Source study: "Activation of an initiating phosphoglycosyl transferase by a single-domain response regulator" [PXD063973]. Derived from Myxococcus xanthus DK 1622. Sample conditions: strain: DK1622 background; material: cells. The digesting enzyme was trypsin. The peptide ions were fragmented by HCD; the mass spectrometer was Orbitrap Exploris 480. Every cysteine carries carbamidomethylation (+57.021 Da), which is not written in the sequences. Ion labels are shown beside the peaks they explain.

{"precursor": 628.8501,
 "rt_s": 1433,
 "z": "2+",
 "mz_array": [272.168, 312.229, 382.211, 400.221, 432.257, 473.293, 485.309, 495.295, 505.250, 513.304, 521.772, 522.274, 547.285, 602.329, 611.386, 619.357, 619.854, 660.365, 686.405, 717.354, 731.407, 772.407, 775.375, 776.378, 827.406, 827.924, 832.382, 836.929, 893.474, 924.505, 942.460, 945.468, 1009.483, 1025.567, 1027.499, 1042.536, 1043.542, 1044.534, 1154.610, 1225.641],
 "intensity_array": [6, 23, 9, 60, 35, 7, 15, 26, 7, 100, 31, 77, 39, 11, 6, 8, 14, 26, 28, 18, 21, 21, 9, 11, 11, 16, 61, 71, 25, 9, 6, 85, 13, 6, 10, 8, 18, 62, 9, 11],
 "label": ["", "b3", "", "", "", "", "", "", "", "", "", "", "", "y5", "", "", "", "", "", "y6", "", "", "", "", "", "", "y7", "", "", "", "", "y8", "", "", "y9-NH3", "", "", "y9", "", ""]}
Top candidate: VLVIDDEANLR, 0.90
Bonds covered: 5 of 10; Organism: Myxococcus xanthus; Observed mass: 1255.686 Da; Order not fixed by the main ion series: V1-L2, E7-R11
Likely co-fragmented peptide: VLELRPTDTEALDGTVR/3 at m/z 629.01, with y4 = 432.257 | y5 = 547.285 | b5 = 611.386 | y6 = 660.365 | y7 = 731.407 | b9 = 1025.567 | b10 = 1154.610 | b11 = 1225.641